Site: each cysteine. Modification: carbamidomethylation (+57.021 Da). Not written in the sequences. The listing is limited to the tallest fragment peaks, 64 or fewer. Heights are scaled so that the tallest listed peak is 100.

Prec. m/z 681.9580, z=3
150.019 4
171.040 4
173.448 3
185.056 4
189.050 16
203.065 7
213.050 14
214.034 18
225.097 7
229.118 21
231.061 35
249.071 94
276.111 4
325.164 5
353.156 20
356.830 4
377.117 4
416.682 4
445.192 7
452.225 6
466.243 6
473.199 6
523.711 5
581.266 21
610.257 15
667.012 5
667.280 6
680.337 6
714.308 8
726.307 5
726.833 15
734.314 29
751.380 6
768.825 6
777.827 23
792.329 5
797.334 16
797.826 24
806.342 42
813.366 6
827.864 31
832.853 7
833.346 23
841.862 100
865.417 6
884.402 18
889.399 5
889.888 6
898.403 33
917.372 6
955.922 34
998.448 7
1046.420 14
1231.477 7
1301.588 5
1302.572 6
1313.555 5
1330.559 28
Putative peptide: DDK[+114.0429]HGSYENAVHSGALDD, firm
Modified residues: a diglycine remnant of ubiquitin on K3 | Monoisotopic mass: 2042.8566 Da | Mass error: -2.2 ppm | Matched intensity: 78% | Bond coverage: 15 of 17 | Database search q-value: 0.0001 | Protein match: T-complex protein 1 subunit alpha (Tcp1, P11983) | Species: Mus musculus | Residues whose order the peaks leave open: S6-Y7
Identified fragments:
y(2) 249.07
y(7) 714.31
y(8) 813.37
y(9) 884.40
y(10) 998.45
b(2) 231.06
b(3) 473.20
b(4) 610.26
b(5) 667.28
b(7) 917.37
b(8) 1046.42
b(8)^2+ 523.71
b(10) 1231.48
b(11) 1330.56
b(12)^2+ 734.31
b(13)^2+ 777.83
b(14)^2+ 806.34
b(15)^2+ 841.86
b(16)^2+ 898.40
b(17)^2+ 955.92
b(2)-18 213.05
b(11)-17 1313.56
b(13)-18^2+ 768.83
b(14)-18^2+ 797.33
b(14)-17^2+ 797.83
b(15)-18^2+ 832.85
b(15)-17^2+ 833.35
b(16)-18^2+ 889.40
b(16)-17^2+ 889.89
a(2) 203.07
a(11) 1302.57
internal HS 225.10
internal LD 229.12
internal HSGA 353.16

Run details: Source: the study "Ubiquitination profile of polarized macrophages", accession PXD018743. The analysed material came from Mus musculus. Conditions of this sample: material: macrophages; treatment: interleukin-4; extract: K-ε-GG ubiquitin remnant peptide enrichment. The peptides come from proteins digested with trypsin. Spectra were acquired by HCD fragmentation; the instrument was Q Exactive.